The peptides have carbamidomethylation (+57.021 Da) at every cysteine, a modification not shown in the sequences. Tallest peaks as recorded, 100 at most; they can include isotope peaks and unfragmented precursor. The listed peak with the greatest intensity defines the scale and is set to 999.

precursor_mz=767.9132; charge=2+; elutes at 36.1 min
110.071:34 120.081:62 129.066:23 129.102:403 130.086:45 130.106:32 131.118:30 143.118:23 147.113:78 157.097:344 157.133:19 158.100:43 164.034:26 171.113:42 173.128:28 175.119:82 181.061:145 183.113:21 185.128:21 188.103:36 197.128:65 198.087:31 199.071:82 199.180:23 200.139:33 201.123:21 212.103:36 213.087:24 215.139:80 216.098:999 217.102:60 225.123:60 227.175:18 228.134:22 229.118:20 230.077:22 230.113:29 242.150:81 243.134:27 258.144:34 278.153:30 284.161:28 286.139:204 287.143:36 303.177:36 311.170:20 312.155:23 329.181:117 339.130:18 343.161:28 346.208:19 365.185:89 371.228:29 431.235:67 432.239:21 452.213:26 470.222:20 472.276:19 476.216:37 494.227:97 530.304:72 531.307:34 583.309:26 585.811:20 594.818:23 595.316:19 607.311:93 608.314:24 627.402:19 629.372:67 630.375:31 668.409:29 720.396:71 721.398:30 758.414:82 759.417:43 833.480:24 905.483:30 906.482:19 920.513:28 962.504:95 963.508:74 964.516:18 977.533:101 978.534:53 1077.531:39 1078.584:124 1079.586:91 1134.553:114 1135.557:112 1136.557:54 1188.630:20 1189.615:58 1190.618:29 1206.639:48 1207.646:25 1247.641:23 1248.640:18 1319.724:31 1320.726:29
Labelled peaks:
  147.11 y1 +K
  278.15 y2 +M
  365.19 y3 +S
  494.23 y4 +E
  607.31 y5 +I
  720.40 y6 +L
  833.48 y7 +I
  920.51 y8 +S
  977.53 y9 +G
  1078.58 y10 +T
  1206.64 y11 +Q
  1319.72 y12 +I
  216.10 b2 +SQ
  329.18 b3 +I
  129.10 y1-18
  130.09 y1-17
  476.22 y4-18
  1188.63 y11-18
  1189.62 y11-17
  594.82 y11-18^2
  198.09 b2-18
  199.07 b2-17
  311.17 b3-18
  312.16 b3-17
  188.10 a2
  173.13 internal-SI-28
  183.11 internal-SI-18
  199.18 internal-IL-28
  201.12 internal-SI
  212.10 internal-QT-18
  215.14 internal-IE-28
  225.12 internal-IE-18
  227.18 internal-IL
  230.11 internal-QT
  242.15 internal-QI
  243.13 internal-IE
  258.14 internal-GSI
  371.23 internal-GSIL
  130.11 y1-18+i
  217.10 b2+i
  595.32 y11-18^2+i
  608.31 y5+i
  721.40 y6+i
  978.53 y9+i
  1079.59 y10+i
  1190.62 y11-17+i
  1207.65 y11+i
  1320.73 y12+i
Candidates, best first:
* SQIQTGSILIESMK, 0.99
Mods: none
Monoisotopic mass: 1533.8072 Da
Precursor error: +3.0 ppm
Intensity explained: 58%
Bond coverage: 12 of 13
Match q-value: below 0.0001
From protein: Protein PmbA (Protein TldE) (pmbA, B6EM96)

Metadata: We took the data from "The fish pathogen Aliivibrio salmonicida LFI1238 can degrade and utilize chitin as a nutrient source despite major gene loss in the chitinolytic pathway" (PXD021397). The sample originates from Aliivibrio salmonicida LFI1238. The sample: strain: LFI1238; medium: minimal medium with 1% beta-chitin as sole carbon source; time: mid-exponential phase. The protease used was trypsin. Fragmentation: HCD; instrument: Q Exactive.